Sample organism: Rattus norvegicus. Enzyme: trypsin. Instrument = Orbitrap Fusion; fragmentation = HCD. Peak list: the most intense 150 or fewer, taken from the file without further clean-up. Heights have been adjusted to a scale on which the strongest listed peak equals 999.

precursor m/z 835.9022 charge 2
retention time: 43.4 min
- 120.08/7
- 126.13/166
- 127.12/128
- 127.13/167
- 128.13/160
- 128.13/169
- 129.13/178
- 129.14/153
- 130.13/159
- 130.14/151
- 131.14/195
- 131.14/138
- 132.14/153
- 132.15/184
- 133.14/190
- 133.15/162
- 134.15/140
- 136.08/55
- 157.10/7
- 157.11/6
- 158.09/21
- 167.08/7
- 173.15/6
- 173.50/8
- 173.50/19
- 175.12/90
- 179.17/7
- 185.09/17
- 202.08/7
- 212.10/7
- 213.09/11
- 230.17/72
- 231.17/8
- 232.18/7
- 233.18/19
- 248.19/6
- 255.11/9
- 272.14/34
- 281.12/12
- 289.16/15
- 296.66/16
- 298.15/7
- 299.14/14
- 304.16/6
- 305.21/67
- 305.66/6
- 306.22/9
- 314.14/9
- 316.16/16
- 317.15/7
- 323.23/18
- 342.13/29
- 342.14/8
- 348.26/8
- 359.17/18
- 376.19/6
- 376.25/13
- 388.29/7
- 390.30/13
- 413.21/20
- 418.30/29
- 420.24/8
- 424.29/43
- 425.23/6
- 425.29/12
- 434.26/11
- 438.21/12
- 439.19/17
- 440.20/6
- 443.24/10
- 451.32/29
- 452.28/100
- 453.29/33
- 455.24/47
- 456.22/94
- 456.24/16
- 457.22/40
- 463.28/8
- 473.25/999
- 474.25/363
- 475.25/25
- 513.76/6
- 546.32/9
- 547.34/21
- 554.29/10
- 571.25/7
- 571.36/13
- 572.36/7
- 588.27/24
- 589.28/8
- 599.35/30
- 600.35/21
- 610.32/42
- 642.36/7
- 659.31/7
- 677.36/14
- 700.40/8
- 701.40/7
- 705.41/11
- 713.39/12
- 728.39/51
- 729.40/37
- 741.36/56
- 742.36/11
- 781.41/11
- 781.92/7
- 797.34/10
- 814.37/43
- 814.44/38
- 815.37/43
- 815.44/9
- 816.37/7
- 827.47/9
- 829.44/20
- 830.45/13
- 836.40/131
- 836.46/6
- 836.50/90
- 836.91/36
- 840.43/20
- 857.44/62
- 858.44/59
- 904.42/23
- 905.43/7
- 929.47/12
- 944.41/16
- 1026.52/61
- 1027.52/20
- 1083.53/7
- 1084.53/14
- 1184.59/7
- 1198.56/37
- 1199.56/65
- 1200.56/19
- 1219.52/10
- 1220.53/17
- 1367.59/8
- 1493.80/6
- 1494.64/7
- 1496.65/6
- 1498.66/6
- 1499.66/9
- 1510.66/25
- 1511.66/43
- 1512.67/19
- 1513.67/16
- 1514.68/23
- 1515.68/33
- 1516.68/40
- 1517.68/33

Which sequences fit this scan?
[+304.2071]-FFEEPEDPSNR, probability 0.99

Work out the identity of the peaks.
175.12 → y1
289.16 → y2
376.19 → y3
473.25 → y4
588.27 → y5
814.37 → y7
1219.52 → y10
452.28 → b1
599.35 → b2
728.39 → b3
857.44 → b4
1083.53 → b6
1198.56 → b7
157.11 → y1-H2O
158.09 → y1-NH3
272.14 → y2-NH3
455.24 → y4-H2O
456.22 → y4-NH3
571.25 → y5-NH3
797.34 → y7-NH3
424.29 → a1
571.36 → a2
700.40 → a3
829.44 → a4
157.10 → int(PS-CO)
167.08 → int(PS-H2O)
185.09 → int(PS)
202.08 → int(SN)
213.09 → int(DP)
281.12 → int(PSN-H2O)
299.14 → int(PSN)
342.13 → int(PED)
120.08 → Imm-F
305.21 → tag ion
126.13 → reporter ion
127.12 → reporter ion
127.13 → reporter ion
128.13 → reporter ion
128.13 → reporter ion
129.13 → reporter ion
129.14 → reporter ion
130.13 → reporter ion
130.14 → reporter ion
131.14 → reporter ion
131.14 → reporter ion
132.14 → reporter ion
132.15 → reporter ion
133.14 → reporter ion
133.15 → reporter ion
134.15 → reporter ion
306.22 → tag ion 13C
425.29 → a1 13C
453.29 → b1 13C
456.24 → y4-H2O 13C
457.22 → y4-NH3 13C
474.25 → y4 13C
475.25 → y4 13C2
572.36 → a2 13C
589.28 → y5 13C
600.35 → b2 13C
701.40 → a3 13C
729.40 → b3 13C
815.37 → y7 13C
816.37 → y7 13C2
830.45 → a4 13C
858.44 → b4 13C